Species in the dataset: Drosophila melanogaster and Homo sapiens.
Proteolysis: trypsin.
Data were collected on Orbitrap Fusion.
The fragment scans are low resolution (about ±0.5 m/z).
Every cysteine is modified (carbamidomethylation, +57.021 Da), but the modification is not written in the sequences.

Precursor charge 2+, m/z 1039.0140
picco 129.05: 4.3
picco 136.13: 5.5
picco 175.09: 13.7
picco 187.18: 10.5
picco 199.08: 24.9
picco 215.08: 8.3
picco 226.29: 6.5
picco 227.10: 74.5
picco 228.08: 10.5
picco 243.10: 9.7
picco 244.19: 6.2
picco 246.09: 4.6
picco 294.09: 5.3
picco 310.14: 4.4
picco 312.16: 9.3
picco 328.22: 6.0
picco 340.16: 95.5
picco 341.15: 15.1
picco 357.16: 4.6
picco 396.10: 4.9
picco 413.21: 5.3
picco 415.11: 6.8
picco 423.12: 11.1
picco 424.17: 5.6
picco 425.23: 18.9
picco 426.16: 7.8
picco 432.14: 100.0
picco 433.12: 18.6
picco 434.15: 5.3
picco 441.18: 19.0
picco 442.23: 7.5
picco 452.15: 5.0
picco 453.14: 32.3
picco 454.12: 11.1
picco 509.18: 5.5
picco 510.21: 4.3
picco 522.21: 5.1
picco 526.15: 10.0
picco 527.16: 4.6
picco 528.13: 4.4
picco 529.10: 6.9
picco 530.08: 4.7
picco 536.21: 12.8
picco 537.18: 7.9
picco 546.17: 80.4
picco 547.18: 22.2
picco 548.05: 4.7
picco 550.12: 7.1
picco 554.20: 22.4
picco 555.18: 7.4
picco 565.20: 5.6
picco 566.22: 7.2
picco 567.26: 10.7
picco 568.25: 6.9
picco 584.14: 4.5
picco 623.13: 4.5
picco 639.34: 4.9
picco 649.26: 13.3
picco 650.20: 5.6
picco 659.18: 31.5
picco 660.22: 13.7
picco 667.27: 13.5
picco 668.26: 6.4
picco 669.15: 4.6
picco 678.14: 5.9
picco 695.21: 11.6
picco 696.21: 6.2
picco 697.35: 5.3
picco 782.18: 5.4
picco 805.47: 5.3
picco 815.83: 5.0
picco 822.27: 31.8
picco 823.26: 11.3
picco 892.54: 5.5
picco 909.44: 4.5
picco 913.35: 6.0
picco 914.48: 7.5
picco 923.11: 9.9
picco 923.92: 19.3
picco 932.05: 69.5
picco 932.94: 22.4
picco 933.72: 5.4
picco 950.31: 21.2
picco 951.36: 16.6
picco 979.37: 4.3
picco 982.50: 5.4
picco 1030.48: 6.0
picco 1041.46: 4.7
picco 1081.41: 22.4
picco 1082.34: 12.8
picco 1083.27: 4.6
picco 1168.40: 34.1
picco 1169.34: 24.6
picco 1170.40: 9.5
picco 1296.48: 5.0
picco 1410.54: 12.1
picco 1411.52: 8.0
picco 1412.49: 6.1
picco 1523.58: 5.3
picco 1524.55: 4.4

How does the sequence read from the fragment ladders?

Since the precursor at m/z 1039.0140 has charge 2+, its neutral mass is 2076.013 Da.

y ions read from the C-terminal end; the starting point is water plus a proton (19.018):
y1 175.09: +156.07 = R
y3 432.14: +257.05 = a gap that fits A + W, or C(+57.02) + P, or E + K/Q, or R + T (order open)
y4 546.17: +114.03 = N
y5 659.18: +113.01 = L/I
y6 822.27: +163.09 = Y
y7 950.31: +128.04 = K/Q
y8 1081.41: +131.10 = M
y9 1168.40: +86.99 = S
y10 1296.48: +128.08 = K/Q
y11 1410.54: +114.06 = N
y12 1523.58: +113.04 = L/I
Step from the final y ion to the whole peptide (MH+): 553.44 = a gap, not read here

b ions, from the N-terminus, starting at a proton (1.007):
b2 215.08: +214.07 = a gap that fits D + V, or L/I + T (order open)
b3 312.16: +97.08 = P
b4 441.18: +129.02 = E
b5 554.20: +113.02 = L/I
b6 667.27: +113.07 = L/I
b8 909.44: +242.17 = a gap that fits E + L/I, or K/Q + N (order open)

Sequence with mass gaps: [214.07 Da]PELLN(K/Q)SM(K/Q)YLN[257.05 Da]R. Read L as L or I.

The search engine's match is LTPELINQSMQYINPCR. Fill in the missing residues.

Gap 214.07 -> LT (214.132)
Gap 257.05 -> PC[Carbamidomethyl] (257.083)
The peptide's calculated mass is 2076.013 Da.

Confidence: 99%
Fragment ions: 175.09 (y1), 187.18 (a2), 215.08 (b2), 294.09 (b3-H2O), 312.16 (b3), 413.21 (a4), 415.11 (y3-NH3), 423.12 (b4-H2O), 432.14 (y3), 433.12 (y3 M+1), 441.18 (b4), 442.23 (b4 M+1), 526.15 (a5), 529.10 (y4-NH3), 536.21 (b5-H2O), 546.17 (y4), 547.18 (y4 M+1), 554.20 (b5), 555.18 (b5 M+1), 639.34 (a6), 649.26 (b6-H2O), 650.20 (b6-H2O M+1), 659.18 (y5), 660.22 (y5 M+1), 667.27 (b6), 668.26 (b6 M+1), 822.27 (y6), 823.26 (y6 M+1), 909.44 (b8), 932.05 (y15^2), 950.31 (y7), 979.37 (b9-NH3), 982.50 (y16^2), 1081.41 (y8), 1082.34 (y8 M+1), 1168.40 (y9), 1169.34 (y9 M+1), 1296.48 (y10), 1410.54 (y11), 1411.52 (y11 M+1), 1523.58 (y12), 1524.55 (y12 M+1)